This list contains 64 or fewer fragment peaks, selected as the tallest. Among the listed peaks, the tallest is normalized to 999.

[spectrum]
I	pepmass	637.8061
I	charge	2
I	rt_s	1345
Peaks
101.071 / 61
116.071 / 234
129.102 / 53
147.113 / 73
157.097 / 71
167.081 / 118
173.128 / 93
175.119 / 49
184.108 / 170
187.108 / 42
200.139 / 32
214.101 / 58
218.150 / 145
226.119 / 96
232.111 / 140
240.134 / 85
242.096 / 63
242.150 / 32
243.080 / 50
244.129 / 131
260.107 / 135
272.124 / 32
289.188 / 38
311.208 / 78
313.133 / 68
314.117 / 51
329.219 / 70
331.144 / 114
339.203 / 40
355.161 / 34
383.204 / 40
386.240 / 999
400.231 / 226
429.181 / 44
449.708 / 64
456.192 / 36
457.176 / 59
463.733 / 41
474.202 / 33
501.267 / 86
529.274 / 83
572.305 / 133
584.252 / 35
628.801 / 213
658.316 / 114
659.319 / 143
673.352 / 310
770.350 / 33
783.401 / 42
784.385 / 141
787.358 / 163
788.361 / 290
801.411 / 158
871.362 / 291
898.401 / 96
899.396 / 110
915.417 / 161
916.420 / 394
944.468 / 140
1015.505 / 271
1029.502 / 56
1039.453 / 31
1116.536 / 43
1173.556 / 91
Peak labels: 147.11 (y1 +K); 218.15 (y2 +A); 289.19 (y3 +A); 386.24 (y4 +P); 501.27 (y5 +D); 572.31 (y6 +A); 673.35 (y7 +T); 801.41 (y8 +Q); 944.47 (y9 +E[+14.0157]); 1015.51 (y10 +A); 260.11 (b2 +QM); 331.14 (b3 +A); 474.20 (b4 +E[+14.0157]); 129.10 (y1-H2O); 200.14 (y2-H2O); 783.40 (y8-H2O); 784.39 (y8-NH3); 463.73 (y9-H2O^2); 242.10 (b2-H2O); 243.08 (b2-NH3); 313.13 (b3-H2O); 314.12 (b3-NH3); 456.19 (b4-H2O); 457.18 (b4-NH3); 584.25 (b5-H2O); 871.36 (b8-H2O); 1039.45 (b10-H2O); 101.07 (a1); 232.11 (a2); 628.80 (precursor-H2O^2); 240.13 (int(PAA)); 244.13 (int(E[+14.0157]Q-CO)); 272.12 (int(E[+14.0157]Q)); 355.16 (int(ADPA))
Best match: QMAE[+14.0157]QTADPAAK - fairly confident, 90%
Modified residues: methylation on E4 | Formula: C52H87N15O20S | Theoretical neutral mass: 1273.5973 Da | Matched intensity: 57% | Neutral mass: 1273.598 Da | Order taken from the database: Q1-M2

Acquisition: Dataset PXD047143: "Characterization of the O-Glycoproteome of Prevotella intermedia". Origin (species): Prevotella intermedia ATCC 25611 = DSM 20706. Sample details: strain: ATCC 25611. Proteins were digested with trypsin. MS/MS acquired on Orbitrap Fusion Lumos.